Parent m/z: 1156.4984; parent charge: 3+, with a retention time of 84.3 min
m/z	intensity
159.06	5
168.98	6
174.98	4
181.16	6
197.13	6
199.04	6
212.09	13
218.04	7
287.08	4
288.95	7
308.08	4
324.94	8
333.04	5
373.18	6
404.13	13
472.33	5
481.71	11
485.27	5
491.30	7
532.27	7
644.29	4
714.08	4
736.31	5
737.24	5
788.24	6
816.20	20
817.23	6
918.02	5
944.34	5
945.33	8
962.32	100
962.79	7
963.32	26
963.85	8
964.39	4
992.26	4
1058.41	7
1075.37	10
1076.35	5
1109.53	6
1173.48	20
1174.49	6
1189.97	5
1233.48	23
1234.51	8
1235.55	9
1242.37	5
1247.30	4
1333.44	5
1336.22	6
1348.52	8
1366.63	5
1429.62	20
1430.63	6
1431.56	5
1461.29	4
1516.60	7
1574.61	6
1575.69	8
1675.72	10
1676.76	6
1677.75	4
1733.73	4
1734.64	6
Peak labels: 174.98 -> y1, 333.04 -> y3, 404.13 -> y4, 736.31 -> y7, 962.32 -> y9, 481.71 -> y9²⁺, 1075.37 -> y10, 1233.48 -> y12, 1429.62 -> y14, 1516.60 -> y15, 1733.73 -> y17, 532.27 -> b5, 816.20 -> b7, 1173.48 -> b10, 1333.44 -> b11, 1574.61 -> b13, 1734.64 -> b14, 1366.63 -> b24²⁺, 944.34 -> y9-H2O, 1058.41 -> y10-NH3, 945.33 -> b8-H2O or y9-NH3, 817.23 -> b7 iso1, 1076.35 -> y10 iso1, 1174.49 -> b10 iso1, 1234.51 -> y12 iso1, 1430.63 -> y14 iso1
Possible peptides: {"C[Pyro-carbamidomethyl]APGYFHFPLC[Carbamidomethyl]QLC[Carbamidomethyl]GC[Carbamidomethyl]SPVGTLPEGC[Carbamidomethyl]DATGR": "leaning, 70%"}
Measured neutral mass: 3466.473 Da

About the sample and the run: The digesting enzyme was trypsin. Which fragmentation method? HCD. Expect fragment mass errors of up to 0.5 m/z.